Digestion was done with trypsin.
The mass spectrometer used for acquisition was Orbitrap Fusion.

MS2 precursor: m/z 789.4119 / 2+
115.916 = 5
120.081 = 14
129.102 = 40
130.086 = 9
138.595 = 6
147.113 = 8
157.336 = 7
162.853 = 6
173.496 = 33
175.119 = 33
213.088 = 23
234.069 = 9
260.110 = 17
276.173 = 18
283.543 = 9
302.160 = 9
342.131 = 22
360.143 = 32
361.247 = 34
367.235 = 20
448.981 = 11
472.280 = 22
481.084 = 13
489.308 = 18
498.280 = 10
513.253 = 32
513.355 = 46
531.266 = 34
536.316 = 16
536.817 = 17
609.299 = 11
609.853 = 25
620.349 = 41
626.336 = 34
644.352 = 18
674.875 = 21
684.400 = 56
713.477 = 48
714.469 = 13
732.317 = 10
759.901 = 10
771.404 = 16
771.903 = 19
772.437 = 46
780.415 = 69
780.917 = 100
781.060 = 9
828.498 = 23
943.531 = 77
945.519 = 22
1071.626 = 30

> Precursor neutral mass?
1576.809 Da. Working: subtract the proton mass 1.00728 from the m/z, then multiply by 2.

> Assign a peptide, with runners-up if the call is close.
ETEFKDDSLPIKR
Estimated confidence: 99%
Competing matches: nothing close

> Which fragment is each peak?
780.917 -> p-H2O++ isotope; 943.531 -> y8+; 780.415 -> p-H2O++; 713.477 -> y6+; 513.355 -> y4+; 175.119 -> y1+; 360.143 -> b3+; 1071.626 -> y9+; 609.853 -> y10++; 213.088 -> b2-H2O+; 828.498 -> y7+; 342.131 -> b3-H2O+; 536.817 -> y9++ isotope; 536.316 -> y9++; 120.081 -> immonium F

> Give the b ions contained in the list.
b3.

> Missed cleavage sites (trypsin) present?
No cut occurred after K5 and K12, so the count is 2.